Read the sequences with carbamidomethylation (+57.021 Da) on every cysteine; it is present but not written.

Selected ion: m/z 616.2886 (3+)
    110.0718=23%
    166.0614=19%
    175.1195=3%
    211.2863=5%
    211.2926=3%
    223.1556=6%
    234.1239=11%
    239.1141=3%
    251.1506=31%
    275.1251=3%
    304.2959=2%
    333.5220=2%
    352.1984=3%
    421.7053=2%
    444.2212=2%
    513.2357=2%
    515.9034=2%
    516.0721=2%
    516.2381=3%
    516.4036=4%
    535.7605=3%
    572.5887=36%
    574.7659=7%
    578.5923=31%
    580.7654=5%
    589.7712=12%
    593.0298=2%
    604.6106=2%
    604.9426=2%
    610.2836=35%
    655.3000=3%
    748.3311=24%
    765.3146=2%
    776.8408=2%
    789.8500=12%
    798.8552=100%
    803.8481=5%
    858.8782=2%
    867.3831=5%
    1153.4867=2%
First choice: IHTGERPYQCAQCAR
Estimated probability: 99%
Chemical formula: C75H119N27O24S2
Calculated mass: 1845.8363 Da
Share of listed intensity explained: 69%
Bonds covered: 7 of 14
Matched peaks: 110.0718 -> immonium H | 175.1195 -> y1 | 223.1556 -> a2 | 239.1141 -> internal HT | 251.1506 -> b2 | 352.1984 -> b3 | 444.2212 -> internal TGER | 516.2381 -> y4-H2O | 578.5923 -> y14+++ | 610.2836 -> parent-H2O+++ | 655.3000 -> y10++ | 748.3311 -> y12++ | 765.3146 -> y6 | 789.8500 -> y13-H2O++ | 798.8552 -> y13++ | 858.8782 -> y14-NH3++ | 867.3831 -> y14++ | 1153.4867 -> y9

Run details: Organism(s): Homo sapiens. Conditions of this sample: strain: U2OS; material: cells; method: Q Exactive HF; fraction: F4. Digestion: trypsin. Which fragmentation method? HCD.